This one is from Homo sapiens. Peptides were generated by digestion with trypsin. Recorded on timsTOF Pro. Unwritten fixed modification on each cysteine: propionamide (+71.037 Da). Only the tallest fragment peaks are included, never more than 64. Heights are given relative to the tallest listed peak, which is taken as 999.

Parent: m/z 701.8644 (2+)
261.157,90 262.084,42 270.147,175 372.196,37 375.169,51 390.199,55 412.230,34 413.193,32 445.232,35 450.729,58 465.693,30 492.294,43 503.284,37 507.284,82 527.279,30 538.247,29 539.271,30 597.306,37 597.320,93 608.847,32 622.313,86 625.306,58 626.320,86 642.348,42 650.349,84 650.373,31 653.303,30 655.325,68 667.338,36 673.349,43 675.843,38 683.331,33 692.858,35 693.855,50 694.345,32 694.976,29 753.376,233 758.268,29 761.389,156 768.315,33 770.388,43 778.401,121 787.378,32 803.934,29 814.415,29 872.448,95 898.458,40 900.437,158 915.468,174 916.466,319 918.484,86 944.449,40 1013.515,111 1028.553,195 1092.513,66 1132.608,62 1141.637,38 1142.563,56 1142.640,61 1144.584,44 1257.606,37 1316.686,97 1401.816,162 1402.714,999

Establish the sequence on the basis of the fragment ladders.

A precursor at m/z 701.8644 with charge 2+ means a neutral mass of 1401.714 Da.

The y ions, taken from the C-terminus, build up from water plus a proton (19.018):
y2 261.157: +242.139 = tentatively E + L/I, or K + N, order unknown
y3 390.199: +129.042 = E
y4 503.284: +113.085 = L/I
y5 650.349: +147.065 = F
y6 778.401: +128.052 = Q
y7 915.468: +137.067 = H
y8 1028.553: +113.085 = L/I
y9 1141.637: +113.084 = L/I
From the end of the y ladder to the whole peptide (MH+): 261.08 = tentatively C(+71.04) + S, or M(+15.99) + N, order unknown

b fragments, read from the N-terminus, starting with one proton (1.007):
b2 262.084: +261.077 = tentatively C(+71.04) + S, or M(+15.99) + N, order unknown
b3 375.169: +113.085 = L/I
b5 625.306: +250.137 = tentatively H + L/I, order unknown
b6 753.376: +128.070 = Q
b7 900.437: +147.061 = F
b8 1013.515: +113.078 = L/I
b9 1142.563: +129.048 = E
End of the b ladder to MH+ - H2O: 242.15 = tentatively K + N, order unknown

Partial sequence: <gap 261.077>LLHQFLE<gap 242.139>. Leu and Ile weigh the same, so both are written L.

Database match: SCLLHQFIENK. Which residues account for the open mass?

261.077 Da is SC[Propionamide], whose residues add up to 261.078.
242.139 Da is NK, whose residues add up to 242.138.
Calculated mass 1401.707 Da; observed 1401.714 Da.

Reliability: confident, 99%
Interpreted peaks: 261.157: y_2; 262.084: b_2; 375.169: b_3; 390.199: y_3; 413.193: internal HQF; 450.729: b_7++; 492.294: internal LLHQ; 503.284: y_4; 597.320: a_5; 625.306: b_5; 650.349: y_5; 692.858: precursor-H2O++; 753.376: b_6; 761.389: y_6-NH3; 778.401: y_6; 872.448: a_7; 898.458: y_7-NH3; 900.437: b_7; 915.468: y_7; 1013.515: b_8; 1028.553: y_8; 1141.637: y_9; 1142.563: b_9; 1402.714: precursor